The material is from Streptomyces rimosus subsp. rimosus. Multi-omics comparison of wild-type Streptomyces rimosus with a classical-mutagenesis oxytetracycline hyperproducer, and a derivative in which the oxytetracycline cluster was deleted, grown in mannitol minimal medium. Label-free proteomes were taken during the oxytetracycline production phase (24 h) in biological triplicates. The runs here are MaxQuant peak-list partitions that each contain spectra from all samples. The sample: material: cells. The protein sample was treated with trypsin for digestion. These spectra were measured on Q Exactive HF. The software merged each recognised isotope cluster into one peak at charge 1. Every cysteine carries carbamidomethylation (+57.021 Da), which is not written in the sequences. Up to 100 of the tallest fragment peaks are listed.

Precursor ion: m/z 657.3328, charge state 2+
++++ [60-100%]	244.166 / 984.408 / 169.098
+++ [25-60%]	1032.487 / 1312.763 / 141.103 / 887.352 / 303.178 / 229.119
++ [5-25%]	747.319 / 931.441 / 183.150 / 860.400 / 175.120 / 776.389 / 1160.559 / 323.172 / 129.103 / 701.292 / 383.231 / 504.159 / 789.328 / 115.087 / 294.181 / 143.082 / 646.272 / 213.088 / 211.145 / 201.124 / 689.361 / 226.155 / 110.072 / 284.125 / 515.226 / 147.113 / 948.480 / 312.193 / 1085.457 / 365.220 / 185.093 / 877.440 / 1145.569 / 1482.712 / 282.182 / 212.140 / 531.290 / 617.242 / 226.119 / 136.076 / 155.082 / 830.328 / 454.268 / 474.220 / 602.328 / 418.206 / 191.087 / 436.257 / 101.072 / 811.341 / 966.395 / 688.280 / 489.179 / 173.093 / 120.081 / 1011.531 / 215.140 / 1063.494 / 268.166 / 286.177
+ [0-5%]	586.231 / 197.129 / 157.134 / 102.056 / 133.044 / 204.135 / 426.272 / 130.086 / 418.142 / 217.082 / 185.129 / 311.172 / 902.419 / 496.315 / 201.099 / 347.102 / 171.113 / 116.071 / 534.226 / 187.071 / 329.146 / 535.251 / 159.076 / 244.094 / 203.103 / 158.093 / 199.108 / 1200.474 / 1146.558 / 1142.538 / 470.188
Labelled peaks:
m/z 147.11: y1
m/z 244.17: y2
m/z 474.22: y4
m/z 646.27: y6
m/z 747.32: y7
m/z 860.40: y8
m/z 931.44: y9
m/z 1032.49: y10
m/z 1145.57: y11
m/z 169.10: b2
m/z 282.18: b3
m/z 383.23: b4
m/z 454.27: b5
m/z 129.10: y1-H2O
m/z 130.09: y1-NH3
m/z 226.16: y2-H2O
m/z 365.22: b4-H2O
m/z 436.26: b5-H2O
m/z 141.10: a2
m/z 426.27: a5
m/z 268.17: internal ITA-H2O
m/z 286.18: internal ITA
m/z 294.18: internal PIT-H2O
m/z 312.19: internal PIT
m/z 496.32: internal PITAL
Potential peptides:
1) APITALTGDDDPK (99%)
Molecular formula: C56H92N14O22
Intensity explained: 39%
Bonds covered: 9 of 12
Taxon: Streptomyces rimosus
Measured neutral mass: 1312.651 Da